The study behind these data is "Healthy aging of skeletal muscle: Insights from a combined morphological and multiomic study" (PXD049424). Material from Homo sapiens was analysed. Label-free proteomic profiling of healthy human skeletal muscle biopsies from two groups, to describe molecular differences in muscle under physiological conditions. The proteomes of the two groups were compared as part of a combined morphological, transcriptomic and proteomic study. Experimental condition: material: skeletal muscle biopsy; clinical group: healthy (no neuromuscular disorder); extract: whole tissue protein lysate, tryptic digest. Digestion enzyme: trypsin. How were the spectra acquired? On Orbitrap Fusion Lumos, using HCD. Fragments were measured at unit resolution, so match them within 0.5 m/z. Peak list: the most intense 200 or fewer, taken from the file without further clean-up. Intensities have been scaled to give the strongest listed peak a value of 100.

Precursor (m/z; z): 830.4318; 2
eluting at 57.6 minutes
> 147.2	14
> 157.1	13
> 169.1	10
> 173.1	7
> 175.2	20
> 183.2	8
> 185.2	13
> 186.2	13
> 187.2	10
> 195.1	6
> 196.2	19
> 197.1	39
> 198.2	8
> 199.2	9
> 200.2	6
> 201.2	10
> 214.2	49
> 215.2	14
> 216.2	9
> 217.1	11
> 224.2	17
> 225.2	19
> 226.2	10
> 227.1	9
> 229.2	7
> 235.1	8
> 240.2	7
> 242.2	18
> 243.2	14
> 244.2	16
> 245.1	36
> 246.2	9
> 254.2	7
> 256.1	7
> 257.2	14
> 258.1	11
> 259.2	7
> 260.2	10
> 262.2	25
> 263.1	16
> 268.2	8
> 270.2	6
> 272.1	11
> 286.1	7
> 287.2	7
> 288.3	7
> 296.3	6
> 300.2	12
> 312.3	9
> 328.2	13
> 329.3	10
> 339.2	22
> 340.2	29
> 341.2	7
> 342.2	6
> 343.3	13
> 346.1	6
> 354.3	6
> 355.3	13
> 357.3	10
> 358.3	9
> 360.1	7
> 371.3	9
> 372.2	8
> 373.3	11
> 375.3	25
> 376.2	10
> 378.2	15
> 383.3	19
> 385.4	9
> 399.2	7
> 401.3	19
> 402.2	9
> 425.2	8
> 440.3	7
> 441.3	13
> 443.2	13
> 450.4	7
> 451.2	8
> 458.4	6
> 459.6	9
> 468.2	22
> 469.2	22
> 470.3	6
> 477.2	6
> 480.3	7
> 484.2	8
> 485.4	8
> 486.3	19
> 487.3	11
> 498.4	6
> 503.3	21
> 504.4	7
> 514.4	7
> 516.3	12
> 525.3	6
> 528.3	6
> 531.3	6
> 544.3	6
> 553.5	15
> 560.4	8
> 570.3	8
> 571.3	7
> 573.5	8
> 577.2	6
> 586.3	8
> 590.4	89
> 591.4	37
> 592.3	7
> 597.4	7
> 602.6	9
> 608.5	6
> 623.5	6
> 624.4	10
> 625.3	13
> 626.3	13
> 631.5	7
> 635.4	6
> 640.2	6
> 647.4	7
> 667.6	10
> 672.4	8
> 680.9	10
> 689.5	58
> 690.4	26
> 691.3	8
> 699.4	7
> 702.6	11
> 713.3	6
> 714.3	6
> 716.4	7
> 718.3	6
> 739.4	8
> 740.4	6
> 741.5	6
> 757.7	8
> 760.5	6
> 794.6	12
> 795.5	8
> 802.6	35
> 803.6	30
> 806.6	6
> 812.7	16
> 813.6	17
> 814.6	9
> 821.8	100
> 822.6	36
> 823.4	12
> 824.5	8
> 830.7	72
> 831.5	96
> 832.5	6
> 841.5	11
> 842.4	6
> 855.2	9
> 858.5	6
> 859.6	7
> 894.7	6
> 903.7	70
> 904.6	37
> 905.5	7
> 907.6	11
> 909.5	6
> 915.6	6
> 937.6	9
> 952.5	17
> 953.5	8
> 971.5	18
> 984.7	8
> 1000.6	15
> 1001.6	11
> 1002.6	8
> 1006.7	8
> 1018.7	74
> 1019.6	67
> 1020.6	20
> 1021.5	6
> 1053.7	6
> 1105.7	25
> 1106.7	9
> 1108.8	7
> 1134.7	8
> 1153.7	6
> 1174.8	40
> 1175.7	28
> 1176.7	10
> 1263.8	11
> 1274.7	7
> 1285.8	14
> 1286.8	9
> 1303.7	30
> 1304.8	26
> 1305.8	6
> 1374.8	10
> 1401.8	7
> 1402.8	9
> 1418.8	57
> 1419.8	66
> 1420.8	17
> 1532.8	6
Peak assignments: 175.2 y1 +R; 262.2 y2 +S; 375.3 y3 +L; 503.3 y4 +Q; 590.4 y5 +S; 689.5 y6 +V; 802.6 y7 +L; 903.7 y8 +T; 1018.7 y9 +D; 1174.8 y10 +K(fo); 1303.7 y11 +E; 1418.8 y12 +D; 242.2 b2 +QL; 357.3 b3 +D; 486.3 b4 +E; 858.5 b7 +K(fo)DT; 971.5 b8 +L; 1000.6 y9-18; 1401.8 y12-17; 224.2 b2-18; 225.2 b2-17; 339.2 b3-18; 340.2 b3-17; 468.2 b4-18; 624.4 b5-18; 625.3 b5-17; 739.4 b6-18; 841.5 b7-17; 1053.7 b9-17; 214.2 a2; 458.4 a4; 1285.8 b11 or y11-18; 821.8 prec-18^2+; 504.4 y4 M+1; 591.4 y5 M+1; 690.4 y6 M+1; 842.4 b7-17 M+1; 904.6 y8 M+1; 1001.6 y9-18 M+1; 1175.7 y10 M+1; 1304.8 y11 M+1
Call: QLDEK(fo)DTLVSQLSR
Assignment confidence: good
Mods: formylation on K5; Calculated mass: 1658.8475 Da; Mass error: +0.9 ppm; Matched intensity: 38%